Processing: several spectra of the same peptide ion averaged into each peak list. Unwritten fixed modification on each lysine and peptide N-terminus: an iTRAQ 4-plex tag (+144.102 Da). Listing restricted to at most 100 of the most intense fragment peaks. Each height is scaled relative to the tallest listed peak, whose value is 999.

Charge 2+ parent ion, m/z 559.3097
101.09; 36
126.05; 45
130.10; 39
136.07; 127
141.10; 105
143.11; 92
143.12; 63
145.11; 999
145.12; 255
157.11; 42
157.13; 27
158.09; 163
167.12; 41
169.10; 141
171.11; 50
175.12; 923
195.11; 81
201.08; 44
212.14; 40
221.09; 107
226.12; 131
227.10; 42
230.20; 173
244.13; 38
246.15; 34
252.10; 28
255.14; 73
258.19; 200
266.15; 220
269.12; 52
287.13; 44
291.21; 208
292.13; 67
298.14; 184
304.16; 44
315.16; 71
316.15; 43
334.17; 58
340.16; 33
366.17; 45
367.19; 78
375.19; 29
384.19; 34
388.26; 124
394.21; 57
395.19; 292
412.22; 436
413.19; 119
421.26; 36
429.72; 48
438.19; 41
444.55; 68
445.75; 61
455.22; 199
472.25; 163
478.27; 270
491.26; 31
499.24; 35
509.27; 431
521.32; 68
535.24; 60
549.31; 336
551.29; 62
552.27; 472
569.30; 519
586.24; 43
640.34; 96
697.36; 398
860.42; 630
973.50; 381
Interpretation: IYGAPPAER, 99%
Modifications: only the fixed ones; Theoretical neutral mass: 1116.6049 Da; Explained intensity: 68%
Marked peaks:
ion	m/z
immonium Y	136.07
int AP-CO	141.10
intact tag	145.11
y_1-H2O	157.11
y_1-NH3	158.09
int PP-CO	167.12
int AP	169.10
y_1	175.12
int PP	195.11
int AE	201.08
int YG	221.09
int GAP	226.12
a_1	230.20
b_1	258.19
int APP	266.15
y_2-NH3	287.13
int YGA	292.13
int PAE	298.14
y_2	304.16
y_3	375.19
int PPAE	395.19
b_2	421.26
y_4-NH3	455.22
y_4	472.25
b_3	478.27
a_4	521.32
b_4	549.31
y_5-H2O	551.29
y_5-NH3	552.27
y_5	569.30
y_6	640.34
y_7	697.36
y_8	860.42

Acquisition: Species: Arabidopsis thaliana. Fragmentation used: HCD.